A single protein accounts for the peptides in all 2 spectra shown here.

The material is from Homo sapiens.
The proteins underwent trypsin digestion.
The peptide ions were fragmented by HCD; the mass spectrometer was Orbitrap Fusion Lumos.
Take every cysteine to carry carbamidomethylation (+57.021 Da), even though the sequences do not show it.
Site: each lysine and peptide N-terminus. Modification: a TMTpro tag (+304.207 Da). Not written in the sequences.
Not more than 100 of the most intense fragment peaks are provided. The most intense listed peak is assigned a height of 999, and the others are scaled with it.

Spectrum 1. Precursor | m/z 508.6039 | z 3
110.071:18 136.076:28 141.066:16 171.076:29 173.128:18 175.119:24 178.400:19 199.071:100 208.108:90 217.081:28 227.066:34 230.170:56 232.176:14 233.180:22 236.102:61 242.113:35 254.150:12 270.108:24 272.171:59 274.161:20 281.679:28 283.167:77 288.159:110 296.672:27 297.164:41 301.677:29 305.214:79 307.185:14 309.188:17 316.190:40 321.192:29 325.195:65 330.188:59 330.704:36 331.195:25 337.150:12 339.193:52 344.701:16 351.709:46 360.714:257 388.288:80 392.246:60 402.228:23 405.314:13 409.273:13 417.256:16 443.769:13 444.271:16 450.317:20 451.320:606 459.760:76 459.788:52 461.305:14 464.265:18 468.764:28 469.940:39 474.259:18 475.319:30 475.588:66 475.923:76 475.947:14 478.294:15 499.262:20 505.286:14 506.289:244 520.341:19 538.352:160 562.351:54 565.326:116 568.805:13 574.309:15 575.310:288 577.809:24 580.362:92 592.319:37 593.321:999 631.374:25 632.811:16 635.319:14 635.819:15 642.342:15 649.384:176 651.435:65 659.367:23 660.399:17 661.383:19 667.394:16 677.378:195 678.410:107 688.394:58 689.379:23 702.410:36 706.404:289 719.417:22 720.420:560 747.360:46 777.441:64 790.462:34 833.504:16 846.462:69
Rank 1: SNSLAS[Phospho]EK
Match confidence: 0.99
Alternatives: n/a
Assignments: 451.320 (y1) | 580.362 (y2) | 747.360 (y3) | 392.246 (b1) | 506.289 (b2) | 593.321 (b3) | 706.404 (b4) | 777.441 (b5) | 562.351 (y2-H2O) | 281.679 (y2-H2O²⁺) | 649.384 (y3-H3PO4) | 325.195 (y3-H3PO4²⁺) | 720.420 (y4-H3PO4) | 360.714 (y4-H3PO4²⁺) | 833.504 (y5-H3PO4) | 417.256 (y5-H3PO4²⁺) | 575.310 (b3-H2O) | 688.394 (b4-H2O) | 689.379 (b4-NH3) | 846.462 (b6-H3PO4) | 478.294 (a2) | 565.326 (a3) | 678.410 (a4) | 475.947 (precursor-H3PO4³⁺) | 305.214 (whole tag)

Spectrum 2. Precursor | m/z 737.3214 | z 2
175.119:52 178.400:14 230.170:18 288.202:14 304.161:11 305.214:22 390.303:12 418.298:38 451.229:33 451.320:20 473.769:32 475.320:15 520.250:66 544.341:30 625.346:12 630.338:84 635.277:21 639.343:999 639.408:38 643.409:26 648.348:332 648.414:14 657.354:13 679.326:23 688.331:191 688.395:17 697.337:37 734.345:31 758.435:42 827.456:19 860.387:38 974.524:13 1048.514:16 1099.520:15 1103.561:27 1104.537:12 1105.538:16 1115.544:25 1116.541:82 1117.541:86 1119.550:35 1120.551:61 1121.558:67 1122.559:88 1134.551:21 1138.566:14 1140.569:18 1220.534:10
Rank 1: LGS[Phospho]VDS[Phospho]FER
Match confidence: 0.99
Alternatives: n/a
Assignments: 175.119 (y1) | 304.161 (y2) | 451.229 (y3) | 418.298 (b1) | 475.320 (b2) | 520.250 (y4-H3PO4) | 635.277 (y5-H3PO4) | 734.345 (y6-H3PO4) | 544.341 (b3-H3PO4) | 643.409 (b4-H3PO4) | 758.435 (b5-H3PO4) | 390.303 (a1) | 688.331 (precursor-H3PO4²⁺) | 305.214 (whole tag)

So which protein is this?
TBC1 domain family member 4 (TBC1D4, O60343).

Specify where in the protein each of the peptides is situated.
LGSVDSFER (586-594), SNSLASEK (595-602).

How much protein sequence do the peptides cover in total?
Coverage: 17 of 1298 residues, 1%.